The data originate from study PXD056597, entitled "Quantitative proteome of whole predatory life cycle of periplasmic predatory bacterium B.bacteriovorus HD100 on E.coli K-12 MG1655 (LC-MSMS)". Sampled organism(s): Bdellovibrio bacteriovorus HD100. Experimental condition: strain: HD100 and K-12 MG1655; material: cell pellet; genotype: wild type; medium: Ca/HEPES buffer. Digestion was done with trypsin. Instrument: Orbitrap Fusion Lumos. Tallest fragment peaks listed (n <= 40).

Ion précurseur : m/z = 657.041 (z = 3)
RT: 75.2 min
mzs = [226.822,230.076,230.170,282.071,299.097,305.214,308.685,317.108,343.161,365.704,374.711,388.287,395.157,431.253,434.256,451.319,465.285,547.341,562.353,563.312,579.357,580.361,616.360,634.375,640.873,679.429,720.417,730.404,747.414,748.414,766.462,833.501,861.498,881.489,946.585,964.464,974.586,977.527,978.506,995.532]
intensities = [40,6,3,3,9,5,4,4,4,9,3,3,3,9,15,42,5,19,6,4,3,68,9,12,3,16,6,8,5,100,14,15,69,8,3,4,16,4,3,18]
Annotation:
internal ND	230.08
internal NDS-H2O	299.10
cleaved tag	305.21
internal NDS	317.11
internal IND	343.16
b1	434.26
y1	451.32
b2	547.34
y2-H2O	562.35
y2	580.36
b3-H2O	616.36
b3	634.38
y3	679.43
a4	720.42
b4-H2O	730.40
b4	748.41
y4	766.46
a5	833.50
b5	861.50
y5	881.49
a6	946.59
b6	974.59
y6-H2O	977.53
y6-NH3	978.51
y6	995.53
Call: [TMTpro]-EISNLINDSVEK[TMTpro] [high]
Elemental formula: C73[13C]14H147N17[15N]4O29; Monoisotopic mass: 1968.1025 Da; Stretches of unproven order: none